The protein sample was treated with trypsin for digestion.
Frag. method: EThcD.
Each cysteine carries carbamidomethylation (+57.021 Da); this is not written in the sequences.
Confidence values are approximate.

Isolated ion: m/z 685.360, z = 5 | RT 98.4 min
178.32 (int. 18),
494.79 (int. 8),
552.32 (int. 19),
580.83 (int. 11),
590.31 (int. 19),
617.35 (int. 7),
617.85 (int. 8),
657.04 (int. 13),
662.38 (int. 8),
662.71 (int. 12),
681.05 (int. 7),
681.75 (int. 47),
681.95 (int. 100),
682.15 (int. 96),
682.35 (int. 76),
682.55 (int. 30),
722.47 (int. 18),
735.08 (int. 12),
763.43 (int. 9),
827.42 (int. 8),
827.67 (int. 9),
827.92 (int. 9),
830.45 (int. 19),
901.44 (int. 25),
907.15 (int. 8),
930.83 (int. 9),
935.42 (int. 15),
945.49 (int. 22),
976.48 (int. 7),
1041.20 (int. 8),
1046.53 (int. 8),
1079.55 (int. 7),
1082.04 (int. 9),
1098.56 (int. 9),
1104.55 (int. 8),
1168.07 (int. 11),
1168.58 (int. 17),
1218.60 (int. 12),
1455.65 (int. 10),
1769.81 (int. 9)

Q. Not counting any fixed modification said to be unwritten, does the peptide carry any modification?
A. The answer is no.

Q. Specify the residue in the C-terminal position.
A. K (lysine).

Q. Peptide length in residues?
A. Its length is 32 residues.

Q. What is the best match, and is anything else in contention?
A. VWTWDTESGGTFASINRPIAGATHEKPLPVGK
Certainty: fairly confident, 90%
Next best: none found

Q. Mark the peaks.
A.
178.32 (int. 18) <unknown>,
494.79 (int. 8) <z9++>,
552.32 (int. 19) <z16+++>,
580.83 (int. 11) <z11++>,
590.31 (int. 19) <c4>,
617.35 (int. 7) <y12++>,
617.85 (int. 8) <y12++ iso1>,
657.04 (int. 13) <z19+++>,
662.38 (int. 8) <y19+++>,
662.71 (int. 12) <y19+++ iso1>,
681.05 (int. 7) <unknown>,
681.75 (int. 47) <precursor-H2O^5>,
681.95 (int. 100) <precursor-NH3^5>,
682.15 (int. 96) <precursor-NH3^5 iso1>,
682.35 (int. 76) <precursor-NH3^5 iso2>,
682.55 (int. 30) <precursor-NH3^5 iso3>,
722.47 (int. 18) <z7>,
735.08 (int. 12) <y21+++>,
763.43 (int. 9) <z22+++>,
827.42 (int. 8) <unknown>,
827.67 (int. 9) <unknown>,
827.92 (int. 9) <unknown>,
830.45 (int. 19) <z25+++>,
901.44 (int. 25) <c25+++>,
907.15 (int. 8) <z27+++>,
930.83 (int. 9) <unknown>,
935.42 (int. 15) <c7>,
945.49 (int. 22) <z28+++>,
976.48 (int. 7) <c27+++>,
1041.20 (int. 8) <z30+++>,
1046.53 (int. 8) <y30+++>,
1079.55 (int. 7) <c30+++>,
1082.04 (int. 9) <unknown>,
1098.56 (int. 9) <c31+++>,
1104.55 (int. 8) <unknown>,
1168.07 (int. 11) <c22++>,
1168.58 (int. 17) <c22++ iso1>,
1218.60 (int. 12) <c23++>,
1455.65 (int. 10) <c13>,
1769.81 (int. 9) <c16>

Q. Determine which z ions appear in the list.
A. z7, z9, z11, z16, z19, z22, z25, z27, z28 and z30.